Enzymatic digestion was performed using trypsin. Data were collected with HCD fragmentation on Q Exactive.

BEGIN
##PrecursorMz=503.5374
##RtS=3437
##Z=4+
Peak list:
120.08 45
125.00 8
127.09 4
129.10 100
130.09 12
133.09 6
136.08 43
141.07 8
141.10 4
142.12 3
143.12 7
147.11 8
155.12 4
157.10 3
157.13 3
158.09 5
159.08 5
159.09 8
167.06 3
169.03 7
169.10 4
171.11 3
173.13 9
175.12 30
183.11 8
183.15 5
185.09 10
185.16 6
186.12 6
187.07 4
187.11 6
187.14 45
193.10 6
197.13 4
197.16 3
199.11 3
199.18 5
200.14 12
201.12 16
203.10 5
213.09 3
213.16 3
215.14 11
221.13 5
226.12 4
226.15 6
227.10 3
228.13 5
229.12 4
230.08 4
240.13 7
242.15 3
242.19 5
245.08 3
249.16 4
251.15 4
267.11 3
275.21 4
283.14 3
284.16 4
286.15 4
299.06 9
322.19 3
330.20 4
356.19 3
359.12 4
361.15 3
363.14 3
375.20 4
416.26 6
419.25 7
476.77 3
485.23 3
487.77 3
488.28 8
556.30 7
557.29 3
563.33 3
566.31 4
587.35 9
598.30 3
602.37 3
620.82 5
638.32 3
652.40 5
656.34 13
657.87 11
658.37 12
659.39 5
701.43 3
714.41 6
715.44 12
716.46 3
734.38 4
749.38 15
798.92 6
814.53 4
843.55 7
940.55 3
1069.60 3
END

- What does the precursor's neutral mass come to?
  The expression (m/z − 1.00728) × 4 evaluates to 2010.120 Da.

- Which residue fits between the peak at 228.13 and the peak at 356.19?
  The gap amounts to 128.06; the matching residue is glutamine (Q) at residue mass 128.06.

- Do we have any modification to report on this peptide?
  Negative.

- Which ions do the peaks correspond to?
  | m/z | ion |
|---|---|
| 175.12 | y_1+ |
| 715.44 | y_6+ |
| 200.14 | a_2+ |
| 658.37 | y_12++ 13C |
| 657.87 | y_12++ |
| 587.35 | y_5+ |
| 488.28 | y_4+ |
| 843.55 | y_7+ |
| 714.41 | y_13++ |
| 158.09 | y_1-NH3+ |
| 228.13 | b_2+ |
| 375.20 | y_3+ |
| 286.15 | y_2-H2O+ |
| 485.23 | b_4+ |
| 356.19 | b_3+ |

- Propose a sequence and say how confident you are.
  NLQEVLGGDEIKKVLAER
Confidence in the match: 0.90

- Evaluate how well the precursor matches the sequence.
  The m/z calculates to 503.5350, so the error is +4.7 ppm.

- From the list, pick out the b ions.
  b2, b3 and b4.

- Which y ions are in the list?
  y1, y3, y4, y5, y6, y7, y12 and y13.

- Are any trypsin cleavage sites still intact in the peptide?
  Missed after K12 and K13; count 2.